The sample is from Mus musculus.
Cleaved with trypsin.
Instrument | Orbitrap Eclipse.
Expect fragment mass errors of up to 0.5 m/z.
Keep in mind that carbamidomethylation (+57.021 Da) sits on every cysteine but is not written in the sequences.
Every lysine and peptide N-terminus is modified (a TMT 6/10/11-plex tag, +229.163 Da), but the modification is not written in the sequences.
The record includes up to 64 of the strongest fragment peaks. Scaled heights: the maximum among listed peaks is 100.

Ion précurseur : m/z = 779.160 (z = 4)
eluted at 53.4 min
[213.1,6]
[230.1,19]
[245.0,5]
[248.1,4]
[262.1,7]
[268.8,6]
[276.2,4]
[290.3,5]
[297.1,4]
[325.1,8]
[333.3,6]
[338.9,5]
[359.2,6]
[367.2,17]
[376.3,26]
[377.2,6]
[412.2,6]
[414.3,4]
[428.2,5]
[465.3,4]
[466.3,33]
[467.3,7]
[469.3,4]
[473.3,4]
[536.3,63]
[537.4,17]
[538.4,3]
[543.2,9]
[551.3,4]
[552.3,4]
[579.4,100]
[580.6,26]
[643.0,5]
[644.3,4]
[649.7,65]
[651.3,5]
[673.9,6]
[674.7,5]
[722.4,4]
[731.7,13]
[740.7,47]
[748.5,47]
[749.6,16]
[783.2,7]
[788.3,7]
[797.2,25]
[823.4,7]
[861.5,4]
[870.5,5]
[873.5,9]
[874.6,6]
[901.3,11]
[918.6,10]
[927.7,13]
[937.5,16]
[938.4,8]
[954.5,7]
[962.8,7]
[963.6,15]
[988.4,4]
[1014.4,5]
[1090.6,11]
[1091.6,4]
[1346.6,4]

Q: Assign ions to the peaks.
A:
mz,ion
376.3,y1 +K
536.3,y2 +C
268.8,y2^2
748.5,y4 +VL
918.6,y6 +GI
1090.6,y8 +GD
367.2,b1 +H
466.3,b2 +V
579.4,b3 +I
290.3,b3^2
338.9,b4^2 +P
823.4,b5 +M[+15.9949]
412.2,b5^2
937.5,b6 +N
469.3,b6^2
740.7,b11^2
797.2,b12^2 +L
870.5,b13^2 +F
927.7,b14^2 +N
359.2,y1-NH3
551.3,a3
377.2,y1 13C
467.3,b2 13C
537.4,y2 13C
580.6,b3 13C
749.6,y4 13C
938.4,b6 13C
1091.6,y8 13C

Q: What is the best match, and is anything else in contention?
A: HVIPM[+15.9949]NPNTDDLFNAVGDGIVLCK - 99%

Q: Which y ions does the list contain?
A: y1, y2, y4, y6 and y8.